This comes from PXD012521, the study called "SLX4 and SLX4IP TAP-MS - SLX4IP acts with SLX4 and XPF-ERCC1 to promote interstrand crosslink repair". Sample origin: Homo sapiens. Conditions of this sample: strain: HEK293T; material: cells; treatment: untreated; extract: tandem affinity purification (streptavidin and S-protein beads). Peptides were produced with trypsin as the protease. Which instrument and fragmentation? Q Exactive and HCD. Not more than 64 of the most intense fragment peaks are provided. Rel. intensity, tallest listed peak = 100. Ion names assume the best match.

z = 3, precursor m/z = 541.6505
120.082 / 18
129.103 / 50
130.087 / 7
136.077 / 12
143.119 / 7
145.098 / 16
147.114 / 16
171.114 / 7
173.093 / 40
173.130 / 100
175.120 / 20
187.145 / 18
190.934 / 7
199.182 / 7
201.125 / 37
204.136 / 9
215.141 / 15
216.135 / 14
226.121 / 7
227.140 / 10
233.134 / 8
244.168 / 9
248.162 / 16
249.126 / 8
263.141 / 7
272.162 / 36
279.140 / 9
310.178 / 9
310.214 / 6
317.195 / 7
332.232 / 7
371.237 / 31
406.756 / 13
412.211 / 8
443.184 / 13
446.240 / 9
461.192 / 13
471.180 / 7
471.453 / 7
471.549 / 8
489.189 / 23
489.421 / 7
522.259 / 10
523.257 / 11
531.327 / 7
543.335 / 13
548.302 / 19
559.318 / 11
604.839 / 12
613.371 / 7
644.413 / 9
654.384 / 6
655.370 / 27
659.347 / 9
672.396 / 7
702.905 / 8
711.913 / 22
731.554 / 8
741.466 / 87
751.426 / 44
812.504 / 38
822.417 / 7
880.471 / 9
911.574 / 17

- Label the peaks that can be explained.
  129.103 = y1-18, 130.087 = y1-17, 147.114 = y1, 173.130 = a2, 201.125 = b2, 204.136 = y2, 332.232 = y3, 548.302 = y10^2+, 604.839 = y11^2+, 655.370 = y12^2+, 702.905 = y13-18^2+, 711.913 = y13^2+, 751.426 = y7, 880.471 = y8

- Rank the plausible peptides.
  SILTLSKEPGHQKGK (99%)

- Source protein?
  Structure-specific endonuclease subunit SLX4 (SLX4, Q8IY92), residues 1087 to 1101.

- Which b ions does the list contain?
  b2.

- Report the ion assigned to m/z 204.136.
  m/z 204.136 is labelled y2, which refers to the last 2 residues (GK), charge 1+.